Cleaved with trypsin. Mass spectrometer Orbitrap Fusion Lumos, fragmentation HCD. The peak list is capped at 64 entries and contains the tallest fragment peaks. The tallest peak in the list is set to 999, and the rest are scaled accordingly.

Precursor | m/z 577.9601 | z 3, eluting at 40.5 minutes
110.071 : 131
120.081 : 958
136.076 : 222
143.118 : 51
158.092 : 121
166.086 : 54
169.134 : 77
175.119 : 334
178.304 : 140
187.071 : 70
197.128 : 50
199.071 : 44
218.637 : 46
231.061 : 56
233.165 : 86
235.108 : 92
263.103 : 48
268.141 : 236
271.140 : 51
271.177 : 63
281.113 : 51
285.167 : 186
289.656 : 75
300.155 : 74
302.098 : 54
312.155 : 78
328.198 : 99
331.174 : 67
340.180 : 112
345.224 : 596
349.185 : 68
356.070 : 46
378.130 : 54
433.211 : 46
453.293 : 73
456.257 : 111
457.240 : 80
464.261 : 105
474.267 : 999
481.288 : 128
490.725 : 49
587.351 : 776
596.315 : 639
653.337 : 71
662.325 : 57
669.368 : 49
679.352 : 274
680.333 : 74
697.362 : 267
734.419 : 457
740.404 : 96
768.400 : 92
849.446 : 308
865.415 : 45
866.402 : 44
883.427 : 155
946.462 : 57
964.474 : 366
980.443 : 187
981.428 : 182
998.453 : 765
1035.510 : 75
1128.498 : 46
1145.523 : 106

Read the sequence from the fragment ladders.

Precursor record: m/z 577.9601 | charge 3+ | neutral mass 1730.858 Da.

y series (read from the C-terminus; start 19.018, water plus a proton):
y1 175.119: +156.101 = R
y3 345.224: +170.105 = a gap that fits A + V, or G + L/I (order open)
y4 474.267: +129.043 = E
y5 587.351: +113.084 = L/I
y6 734.419: +147.068 = F
y7 849.446: +115.027 = D
y8 964.474: +115.028 = D
y9 1035.510: +71.036 = A
Mass difference, last y ion to MH+: 696.36 = residues not identified by this step

Start at 1.007 (a proton) and follow the b series from the N-terminus:
b2 285.167: +284.160 = a gap that fits Q + R (order open)
b4 481.288: +196.121 = a gap that fits P + V (order open)
b5 596.315: +115.027 = D
b6 697.362: +101.047 = T
b7 768.400: +71.038 = A
b8 883.427: +115.027 = D
b9 998.453: +115.026 = D
b10 1145.523: +147.070 = F

These singly charged ions give only part of the sequence: {284.160}{196.121}DTADDFLE{170.105}R. Leu and Ile weigh the same, so both are written L.

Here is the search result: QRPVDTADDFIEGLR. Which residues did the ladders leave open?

QR weighs 284.160, for the gap of 284.160.
PV weighs 196.121, for the gap of 196.121.
GL weighs 170.106, for the gap of 170.105.
Peptide mass: 1730.859 Da (calculated).

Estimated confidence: 0.99
Fragment ions: 120.08: imm. F, 158.09: y1-NH3, 169.13: int PV-CO, 175.12: y1, 187.07: int AD, 197.13: int PV, 231.06: int DD, 235.11: int DF-CO, 263.10: int DF, 268.14: b2-NH3, 271.18: y2-NH3, 285.17: b2, 289.66: b5-H2O 2+, 300.16: int IEG, 302.10: int ADD, 312.16: int PVD, 328.20: y3-NH3, 340.18: b6-H2O 2+, 345.22: y3, 349.19: b6 2+, 378.13: int DDF, 433.21: b8-H2O 2+, 453.29: a4, 456.26: y4-H2O, 457.24: y4-NH3, 464.26: b4-NH3, 474.27: y4, 481.29: b4, 490.73: b9-H2O 2+, 587.35: y5, 596.32: b5, 669.37: a6, 679.35: b6-H2O, 680.33: b6-NH3, 697.36: b6, 734.42: y6, 740.40: a7, 768.40: b7, 849.45: y7, 865.42: b8-H2O, 866.40: b8-NH3, 883.43: b8, 946.46: y8-H2O, 964.47: y8, 980.44: b9-H2O, 981.43: b9-NH3, 998.45: b9, 1035.51: y9, 1128.50: b10-NH3, 1145.52: b10